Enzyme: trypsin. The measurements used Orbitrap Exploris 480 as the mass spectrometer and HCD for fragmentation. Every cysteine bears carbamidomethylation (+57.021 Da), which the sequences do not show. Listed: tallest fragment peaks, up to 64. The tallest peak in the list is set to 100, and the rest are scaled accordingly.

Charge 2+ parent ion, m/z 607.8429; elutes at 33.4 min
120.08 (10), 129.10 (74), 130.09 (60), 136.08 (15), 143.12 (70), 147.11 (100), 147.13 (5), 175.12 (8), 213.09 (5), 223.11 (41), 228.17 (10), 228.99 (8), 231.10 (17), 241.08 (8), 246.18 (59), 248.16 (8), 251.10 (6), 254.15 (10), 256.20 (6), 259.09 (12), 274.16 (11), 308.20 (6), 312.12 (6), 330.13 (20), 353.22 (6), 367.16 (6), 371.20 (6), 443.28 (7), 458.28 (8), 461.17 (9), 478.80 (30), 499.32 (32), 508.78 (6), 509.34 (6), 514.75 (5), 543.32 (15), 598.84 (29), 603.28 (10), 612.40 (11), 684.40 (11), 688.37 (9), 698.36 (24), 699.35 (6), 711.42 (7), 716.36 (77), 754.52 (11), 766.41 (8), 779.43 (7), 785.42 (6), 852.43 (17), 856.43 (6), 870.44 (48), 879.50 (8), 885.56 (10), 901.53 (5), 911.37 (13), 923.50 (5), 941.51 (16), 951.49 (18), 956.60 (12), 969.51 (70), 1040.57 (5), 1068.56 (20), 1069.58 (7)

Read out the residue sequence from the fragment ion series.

The neutral mass is 1213.671 Da for the 2+ precursor at m/z 607.8429.

Reading the y ions from the C-terminus, with water plus a proton (19.018) as the start:
y1 147.11: +128.09 = K
y2 246.18: +99.07 = V
y? 499.32: +253.14 = a gap (could be P + R, in either order)
y? 612.40: +113.08 = L/I
y? 754.52: +142.12 = K(+14.02)
y? 885.56: +131.04 = M
y? 956.60: +71.04 = A
Taking the last y ion from MH+ leaves 258.08 = perhaps E + E

Starting from a proton (1.007), the b series reads from the N-terminus:
b2 259.09: +258.08 = perhaps E + E
b3 330.13: +71.04 = A
b4 461.17: +131.04 = M
b5 603.28: +142.11 = K(+14.02)
b6 716.36: +113.08 = L/I
b8 870.44: +154.08 = a gap (could be G + P, in either order)
b9 969.51: +99.07 = V
b10 1068.56: +99.05 = V
What remains between the final b ion and the whole peptide (MH+, less water)? 128.11 = K

Combined: <gap 258.08>AMK(+14.02)L<gap 154.08>VVK. These steps give only the mass of each gap. Each L may be isoleucine.

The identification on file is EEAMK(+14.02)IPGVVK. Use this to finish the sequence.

258.08 Da is EE, whose residues add up to 258.085.
154.08 Da is PG, whose residues add up to 154.074.
Peptide mass: 1213.674 Da (calculated).

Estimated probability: 90%
Ion assignments: 129.10 (y1-H2O); 130.09 (y1-NH3); 147.11 (y1); 228.17 (y2-H2O); 231.10 (a2); 241.08 (b2-H2O); 246.18 (y2); 254.15 (int. PGV); 256.20 (int. K(+14.02)I); 259.09 (b2); 274.16 (int. MK(+14.02)); 312.12 (b3-H2O); 330.13 (b3); 353.22 (int. PGVV); 443.28 (y8 2+); 458.28 (int. AMK(+14.02)I); 461.17 (b4); 478.80 (y9 2+); 499.32 (y5); 543.32 (y10 2+); 598.84 (p-H2O 2+); 603.28 (b5); 612.40 (y6); 688.37 (a6); 698.36 (b6-H2O); 716.36 (b6); 754.52 (y7); 852.43 (b8-H2O); 870.44 (b8); 885.56 (y8); 941.51 (a9); 951.49 (b9-H2O); 956.60 (y9); 969.51 (b9); 1068.56 (b10)